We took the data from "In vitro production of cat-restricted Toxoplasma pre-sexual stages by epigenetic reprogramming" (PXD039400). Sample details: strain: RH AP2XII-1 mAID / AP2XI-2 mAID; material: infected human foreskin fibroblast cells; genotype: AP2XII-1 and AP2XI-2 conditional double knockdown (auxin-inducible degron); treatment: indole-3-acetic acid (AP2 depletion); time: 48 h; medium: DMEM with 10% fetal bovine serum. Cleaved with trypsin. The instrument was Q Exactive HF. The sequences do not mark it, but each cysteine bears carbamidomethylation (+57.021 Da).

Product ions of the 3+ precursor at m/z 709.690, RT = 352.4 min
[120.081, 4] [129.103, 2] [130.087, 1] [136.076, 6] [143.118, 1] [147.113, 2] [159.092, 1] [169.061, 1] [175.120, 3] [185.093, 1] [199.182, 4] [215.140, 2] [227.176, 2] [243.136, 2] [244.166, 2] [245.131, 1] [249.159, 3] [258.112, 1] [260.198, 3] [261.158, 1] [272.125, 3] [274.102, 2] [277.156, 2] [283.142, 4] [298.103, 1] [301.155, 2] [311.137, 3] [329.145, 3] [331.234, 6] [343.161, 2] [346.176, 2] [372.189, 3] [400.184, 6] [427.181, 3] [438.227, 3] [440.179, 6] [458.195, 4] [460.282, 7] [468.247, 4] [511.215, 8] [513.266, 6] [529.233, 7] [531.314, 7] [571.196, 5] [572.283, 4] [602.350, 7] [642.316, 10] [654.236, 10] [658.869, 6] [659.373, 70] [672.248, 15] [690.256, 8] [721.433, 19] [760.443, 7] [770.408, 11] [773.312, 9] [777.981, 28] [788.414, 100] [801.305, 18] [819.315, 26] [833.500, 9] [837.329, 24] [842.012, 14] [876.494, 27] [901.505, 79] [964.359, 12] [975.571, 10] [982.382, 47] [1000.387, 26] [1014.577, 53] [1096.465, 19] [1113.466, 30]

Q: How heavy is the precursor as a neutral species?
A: (m/z − 1.00728) × 3 = 2126.048 Da.

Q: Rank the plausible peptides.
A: EGETGDTFYILLEGAAEAIK, probability 99%

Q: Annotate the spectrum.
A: y1 (147.11), y2 (260.20), y3 (331.23), y4 (460.28), y5 (531.31), y6 (602.35), y7 (659.37), y8 (788.41), y9 (901.51), y10 (1014.58), b7 (690.26), b8 (837.33), b9 (1000.39), b10 (1113.47), y1-H2O (129.10), y1-NH3 (130.09), y8-H2O (770.41), b2-H2O (169.06), b3-H2O (298.10), b6-H2O (571.20), b7-H2O (672.25), b8-H2O (819.32), b9-H2O (982.38), int IL-CO (199.18), int LE-CO (215.14), int IL (227.18), int LE (243.14), int YI-CO (249.16), int AAE (272.13), int TGD (274.10), int YI (277.16), int FY-CO (283.14), int FY (311.14), int EGAA (329.15), int AAEA (343.16), imm. F (120.08), imm. Y (136.08)

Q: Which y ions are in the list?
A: y1, y2, y3, y4, y5, y6, y7, y8, y9 and y10.